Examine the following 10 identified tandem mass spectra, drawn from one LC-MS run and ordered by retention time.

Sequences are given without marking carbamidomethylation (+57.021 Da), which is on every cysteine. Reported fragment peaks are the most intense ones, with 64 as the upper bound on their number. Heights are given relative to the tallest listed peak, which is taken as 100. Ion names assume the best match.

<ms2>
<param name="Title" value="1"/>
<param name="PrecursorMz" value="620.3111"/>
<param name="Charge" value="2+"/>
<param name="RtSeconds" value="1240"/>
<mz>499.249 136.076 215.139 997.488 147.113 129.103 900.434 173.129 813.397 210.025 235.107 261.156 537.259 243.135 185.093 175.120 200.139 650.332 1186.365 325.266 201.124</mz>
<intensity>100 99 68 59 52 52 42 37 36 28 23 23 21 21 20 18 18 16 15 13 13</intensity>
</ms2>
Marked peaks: 129.10: y1-H2O, 136.08: Y immonium, 147.11: y1, 185.09: int. PS, 215.14: a2, 243.14: b2, 499.25: y9^2+, 537.26: y5, 650.33: y6, 813.40: y7, 900.43: y8, 997.49: y9
Shortlist:
  IEPSYIDSTSK (confidence 99%)
Formula: C54H86N12O21
Share of listed intensity explained: 76%
Precursor neutral mass: 1238.608 Da

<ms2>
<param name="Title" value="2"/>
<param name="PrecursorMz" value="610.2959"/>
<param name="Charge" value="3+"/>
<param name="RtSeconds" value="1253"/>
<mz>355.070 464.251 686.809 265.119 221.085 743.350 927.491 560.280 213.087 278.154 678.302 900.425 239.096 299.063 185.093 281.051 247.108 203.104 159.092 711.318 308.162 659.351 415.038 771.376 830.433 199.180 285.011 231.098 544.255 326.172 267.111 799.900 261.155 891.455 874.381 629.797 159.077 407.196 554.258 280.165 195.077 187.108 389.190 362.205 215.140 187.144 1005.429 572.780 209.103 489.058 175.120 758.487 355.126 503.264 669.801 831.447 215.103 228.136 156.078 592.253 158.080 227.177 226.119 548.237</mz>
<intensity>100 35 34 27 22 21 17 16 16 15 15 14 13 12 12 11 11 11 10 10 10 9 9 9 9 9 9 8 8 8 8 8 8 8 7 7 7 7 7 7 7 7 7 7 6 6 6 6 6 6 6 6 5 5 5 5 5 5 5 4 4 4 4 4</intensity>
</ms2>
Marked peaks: 203.10: a2, 213.09: b2-H2O, 231.10: b2, 278.15: y2, 326.17: b3-H2O, 389.19: y3-H2O, 407.20: y3, 544.26: y4, 629.80: y10^2+, 678.30: y11-NH3^2+, 686.81: y11^2+, 743.35: y12^2+, 771.38: y6, 799.90: y13^2+, 900.43: y7
Shortlist:
  ETLLNDDKENLHEMK (confidence 99%)
Formula: C76H125N21O29S
Share of listed intensity explained: 26%
Precursor neutral mass: 1827.866 Da

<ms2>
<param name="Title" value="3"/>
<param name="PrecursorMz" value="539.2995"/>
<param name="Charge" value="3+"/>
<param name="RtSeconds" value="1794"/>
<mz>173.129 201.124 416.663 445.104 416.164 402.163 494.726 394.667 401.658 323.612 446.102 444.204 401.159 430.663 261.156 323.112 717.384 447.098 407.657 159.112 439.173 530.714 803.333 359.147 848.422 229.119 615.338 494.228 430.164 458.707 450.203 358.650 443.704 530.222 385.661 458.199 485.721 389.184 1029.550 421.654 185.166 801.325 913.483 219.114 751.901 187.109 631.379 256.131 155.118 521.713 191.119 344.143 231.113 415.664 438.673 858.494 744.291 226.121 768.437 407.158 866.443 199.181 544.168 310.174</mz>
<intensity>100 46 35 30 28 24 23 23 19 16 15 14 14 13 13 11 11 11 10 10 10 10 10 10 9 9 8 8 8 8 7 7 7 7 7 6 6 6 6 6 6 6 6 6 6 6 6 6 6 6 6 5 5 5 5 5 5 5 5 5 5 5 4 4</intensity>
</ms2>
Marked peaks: 173.13: a2, 201.12: b2, 261.16: y2, 615.34: y11^2+, 631.38: y6, 751.90: y14^2+, 768.44: y7, 1029.55: y9
Shortlist:
  LSSVSLFNHGSIINK (confidence 99%)
Formula: C72H118N20O22
Share of listed intensity explained: 25%
Precursor neutral mass: 1614.877 Da

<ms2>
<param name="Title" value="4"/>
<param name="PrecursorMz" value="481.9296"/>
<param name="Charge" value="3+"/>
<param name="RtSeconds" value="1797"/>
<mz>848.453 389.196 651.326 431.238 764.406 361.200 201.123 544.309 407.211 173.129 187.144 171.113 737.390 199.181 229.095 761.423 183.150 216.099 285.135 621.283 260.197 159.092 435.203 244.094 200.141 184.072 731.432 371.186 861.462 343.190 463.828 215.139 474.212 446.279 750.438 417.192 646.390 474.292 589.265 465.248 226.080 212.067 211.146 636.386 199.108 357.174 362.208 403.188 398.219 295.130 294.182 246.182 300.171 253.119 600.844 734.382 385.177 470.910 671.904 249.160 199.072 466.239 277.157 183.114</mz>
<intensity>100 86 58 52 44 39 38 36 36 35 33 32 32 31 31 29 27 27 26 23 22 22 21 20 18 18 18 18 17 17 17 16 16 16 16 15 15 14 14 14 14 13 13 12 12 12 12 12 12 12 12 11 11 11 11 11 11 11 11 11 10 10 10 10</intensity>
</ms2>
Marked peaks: 216.10: a2, 226.08: b2-H2O, 244.09: b2, 246.18: y2, 357.17: b3, 474.29: y4, 544.31: y9^2+, 600.84: y10^2+, 731.43: y6
Shortlist:
  NELNEIEKDIVK (confidence 90%)
Formula: C62H106N16O23
Share of listed intensity explained: 11%
Precursor neutral mass: 1442.767 Da
Apparently also in the isolation window: TPLWNGFK, 2+, precursor 481.76. Ions: 199.11: b2, 294.18: y2, 465.25: y4, 651.33: y5, 764.41: y6, 861.46: y7

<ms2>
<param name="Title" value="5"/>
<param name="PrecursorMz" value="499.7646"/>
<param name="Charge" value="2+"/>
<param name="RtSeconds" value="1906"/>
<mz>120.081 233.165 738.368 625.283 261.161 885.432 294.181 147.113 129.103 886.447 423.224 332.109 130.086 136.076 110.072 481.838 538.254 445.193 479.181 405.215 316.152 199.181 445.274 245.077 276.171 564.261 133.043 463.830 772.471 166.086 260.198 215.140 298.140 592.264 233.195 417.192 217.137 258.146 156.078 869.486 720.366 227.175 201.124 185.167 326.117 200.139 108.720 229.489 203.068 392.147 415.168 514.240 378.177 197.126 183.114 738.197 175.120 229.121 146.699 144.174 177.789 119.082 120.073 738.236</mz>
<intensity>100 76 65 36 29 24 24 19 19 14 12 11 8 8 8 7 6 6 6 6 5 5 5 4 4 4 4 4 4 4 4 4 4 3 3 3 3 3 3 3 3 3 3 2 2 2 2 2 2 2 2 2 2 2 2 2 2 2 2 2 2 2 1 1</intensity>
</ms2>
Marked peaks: 120.08: F immonium, 129.10: y1-H2O, 130.09: y1-NH3, 147.11: y1, 183.11: int. LS-H2O, 201.12: int. LS, 203.07: int. SD, 233.17: a2, 245.08: int. DE, 261.16: b2, 276.17: y2-H2O, 294.18: y2, 298.14: int. LSD-H2O, 316.15: int. LSD, 332.11: int. SDE, 392.15: int. DEF, 405.22: y3-H2O, 423.22: y3, 445.19: int. LSDE, 479.18: int. SDEF, 538.25: y4, 625.28: y5, 738.37: y6, 885.43: y7
Shortlist:
  LFLSDEFK (confidence 99%)
Formula: C48H71N9O14
Share of listed intensity explained: 77%
Precursor neutral mass: 997.515 Da

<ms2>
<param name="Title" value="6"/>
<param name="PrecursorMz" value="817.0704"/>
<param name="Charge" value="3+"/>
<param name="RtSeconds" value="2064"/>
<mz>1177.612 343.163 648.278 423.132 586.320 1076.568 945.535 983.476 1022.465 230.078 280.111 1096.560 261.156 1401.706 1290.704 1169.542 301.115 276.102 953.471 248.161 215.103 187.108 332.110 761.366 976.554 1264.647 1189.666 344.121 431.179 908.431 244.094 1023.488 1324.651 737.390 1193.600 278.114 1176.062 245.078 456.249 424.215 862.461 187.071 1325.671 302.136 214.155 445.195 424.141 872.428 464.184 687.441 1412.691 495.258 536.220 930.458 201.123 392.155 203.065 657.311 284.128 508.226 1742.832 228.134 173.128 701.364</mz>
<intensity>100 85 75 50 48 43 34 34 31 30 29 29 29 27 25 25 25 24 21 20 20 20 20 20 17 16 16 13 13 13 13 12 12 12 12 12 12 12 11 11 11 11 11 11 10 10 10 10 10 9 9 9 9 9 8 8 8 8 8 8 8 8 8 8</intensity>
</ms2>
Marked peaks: 187.11: b2, 261.16: y2, 284.13: b3-H2O, 302.14: b3, 424.22: y3, 431.18: b4, 495.26: y4, 701.36: y12^2+, 737.39: y6, 953.47: y16^2+, 1193.60: y10, 1264.65: y11, 1401.71: y12
Shortlist:
  VSDEIYNNIHAEDVIELAYNK (confidence 99%)
Formula: C108H165N27O38
Share of listed intensity explained: 15%
Precursor neutral mass: 2448.189 Da
Apparently also in the isolation window: CFDILSTENEYIK, 2+, precursor 816.39. Ions: 423.13: b3, 536.22: b4, 983.48: y8, 1096.56: y9

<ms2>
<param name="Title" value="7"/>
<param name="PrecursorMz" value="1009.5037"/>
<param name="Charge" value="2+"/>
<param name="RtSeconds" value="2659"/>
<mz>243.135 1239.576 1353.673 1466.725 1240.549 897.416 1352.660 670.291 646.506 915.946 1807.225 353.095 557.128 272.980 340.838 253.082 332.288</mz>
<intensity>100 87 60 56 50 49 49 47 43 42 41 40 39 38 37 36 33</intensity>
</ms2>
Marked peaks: 243.14: b2, 670.29: y5, 897.42: y7, 1239.58: y10, 1352.66: y11, 1353.67: y11 iso1
Shortlist:
  ELYFLINDINLNMYDK (confidence 90%)
Formula: C93H140N20O28S
Share of listed intensity explained: 46%
Precursor neutral mass: 2016.993 Da

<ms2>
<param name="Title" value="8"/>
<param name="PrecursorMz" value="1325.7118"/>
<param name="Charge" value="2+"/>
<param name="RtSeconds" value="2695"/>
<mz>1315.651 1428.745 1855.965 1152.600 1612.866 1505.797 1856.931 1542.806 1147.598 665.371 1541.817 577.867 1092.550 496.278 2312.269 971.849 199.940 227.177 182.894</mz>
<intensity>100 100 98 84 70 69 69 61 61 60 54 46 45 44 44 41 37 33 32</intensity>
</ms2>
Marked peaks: 227.18: b2, 496.28: y4, 665.37: b6-NH3, 1152.60: y10, 1315.65: y11, 1428.75: y12, 1541.82: y13, 1612.87: y14, 1855.97: y16
Shortlist:
  LILNNNINEAIIYSQQELASYVK (confidence 90%)
Formula: C119H192N30O38
Share of listed intensity explained: 56%
Precursor neutral mass: 2649.409 Da

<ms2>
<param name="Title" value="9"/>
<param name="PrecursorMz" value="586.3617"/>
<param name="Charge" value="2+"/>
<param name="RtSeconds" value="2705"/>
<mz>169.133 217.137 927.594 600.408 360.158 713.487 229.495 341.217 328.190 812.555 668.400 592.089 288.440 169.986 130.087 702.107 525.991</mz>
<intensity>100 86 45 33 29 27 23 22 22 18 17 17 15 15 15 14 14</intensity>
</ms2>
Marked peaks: 130.09: y1-NH3, 217.14: a2, 341.22: int. ILN, 360.16: b3, 600.41: y5, 713.49: y6, 812.56: y7, 927.59: y8
Shortlist:
  LMDVILNILK (confidence 90%)
Formula: C54H98N12O14S
Share of listed intensity explained: 53%
Precursor neutral mass: 1170.709 Da

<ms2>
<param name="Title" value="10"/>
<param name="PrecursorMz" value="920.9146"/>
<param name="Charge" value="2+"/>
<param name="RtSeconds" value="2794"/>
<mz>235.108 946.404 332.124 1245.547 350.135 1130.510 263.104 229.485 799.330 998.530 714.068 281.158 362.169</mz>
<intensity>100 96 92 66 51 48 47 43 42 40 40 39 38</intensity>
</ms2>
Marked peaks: 235.11: a2, 263.10: b2, 332.12: b3-H2O, 350.14: b3, 362.17: int. FVD, 799.33: y6, 946.40: y7, 1130.51: y9, 1245.55: y10
Shortlist:
  DFSFVDAIFYMNDEK (confidence 90%)
Formula: C85H117N17O27S
Share of listed intensity explained: 78%
Precursor neutral mass: 1839.815 Da

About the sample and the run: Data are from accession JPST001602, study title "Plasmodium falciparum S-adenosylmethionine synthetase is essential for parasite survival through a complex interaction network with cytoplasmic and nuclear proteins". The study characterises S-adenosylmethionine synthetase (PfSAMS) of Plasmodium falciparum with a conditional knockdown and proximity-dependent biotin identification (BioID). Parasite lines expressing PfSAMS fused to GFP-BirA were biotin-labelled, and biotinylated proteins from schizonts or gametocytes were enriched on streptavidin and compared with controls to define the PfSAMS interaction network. Experimental condition: organism: Plasmodium falciparum; strain: NF54; extract: streptavidin pull-down of biotinylated proteins; method: nanoLC-MS/MS Orbitrap Exploris 480 DDA positive mode. Proteins were cut into peptides with trypsin. The data were collected using HCD fragmentation.